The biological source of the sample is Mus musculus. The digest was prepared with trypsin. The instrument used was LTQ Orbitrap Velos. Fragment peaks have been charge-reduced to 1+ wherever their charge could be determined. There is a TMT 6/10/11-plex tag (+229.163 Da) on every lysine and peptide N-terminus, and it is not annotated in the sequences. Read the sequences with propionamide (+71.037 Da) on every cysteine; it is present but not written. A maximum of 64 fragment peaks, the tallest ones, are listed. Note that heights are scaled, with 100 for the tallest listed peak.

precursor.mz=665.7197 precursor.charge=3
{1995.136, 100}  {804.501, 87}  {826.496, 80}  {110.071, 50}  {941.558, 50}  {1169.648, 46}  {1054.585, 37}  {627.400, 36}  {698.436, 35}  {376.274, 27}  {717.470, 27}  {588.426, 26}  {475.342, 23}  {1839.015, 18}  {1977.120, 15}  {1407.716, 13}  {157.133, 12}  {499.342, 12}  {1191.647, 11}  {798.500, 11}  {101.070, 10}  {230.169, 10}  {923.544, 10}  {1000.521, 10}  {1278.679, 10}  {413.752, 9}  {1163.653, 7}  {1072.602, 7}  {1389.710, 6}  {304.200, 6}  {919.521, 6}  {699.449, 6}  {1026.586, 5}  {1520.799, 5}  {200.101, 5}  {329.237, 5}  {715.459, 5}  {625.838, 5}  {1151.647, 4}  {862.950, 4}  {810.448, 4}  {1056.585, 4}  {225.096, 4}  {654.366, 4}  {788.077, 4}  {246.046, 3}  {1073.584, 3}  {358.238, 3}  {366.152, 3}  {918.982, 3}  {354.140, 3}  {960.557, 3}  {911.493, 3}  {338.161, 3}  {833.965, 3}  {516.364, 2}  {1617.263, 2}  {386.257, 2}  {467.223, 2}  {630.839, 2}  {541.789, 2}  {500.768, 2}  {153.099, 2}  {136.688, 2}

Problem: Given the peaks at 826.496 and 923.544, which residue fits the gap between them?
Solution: Observed 97.048, residue mass 97.053, matched to proline (P).

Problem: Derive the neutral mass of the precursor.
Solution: 1994.137 Da = 3 × (m/z − 1.00728).

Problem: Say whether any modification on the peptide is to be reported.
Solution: None.

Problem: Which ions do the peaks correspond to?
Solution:
* 376.274 = y1
* 475.342 = y2
* 588.426 = y3
* 717.470 = y4
* 804.501 = y5
* 941.558 = y6
* 1072.602 = y7
* 1169.648 = y8
* 833.965 = y13++
* 329.237 = b1
* 386.257 = b2
* 499.342 = b3
* 627.400 = b4
* 698.436 = b5
* 826.496 = b6
* 923.544 = b7
* 1054.585 = b8
* 1191.647 = b9
* 1278.679 = b10
* 1407.716 = b11
* 1520.799 = b12
* 810.448 = b13++
* 699.449 = y4-H2O
* 1151.647 = y8-H2O
* 630.839 = b10-H2O++
* 1389.710 = b11-H2O
* 798.500 = a6
* 1026.586 = a8
* 1163.653 = a9
* 1995.136 = prec
* 200.101 = int. QA
* 225.096 = int. HS
* 354.140 = int. HSE
* 467.223 = int. HSEL
* 101.070 = imm. Q
* 110.071 = imm. H
* 230.169 = tag ion

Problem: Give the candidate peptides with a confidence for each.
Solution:
- VGLQAQPMHSELVK	almost certain

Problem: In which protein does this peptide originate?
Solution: Ankyrin-2 (Ank2, Q8C8R3), residues 1161 to 1174.

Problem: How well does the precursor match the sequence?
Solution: The calculated m/z comes out at 665.7202, for an error of -0.8 ppm.

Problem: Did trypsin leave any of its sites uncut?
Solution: Count: 0.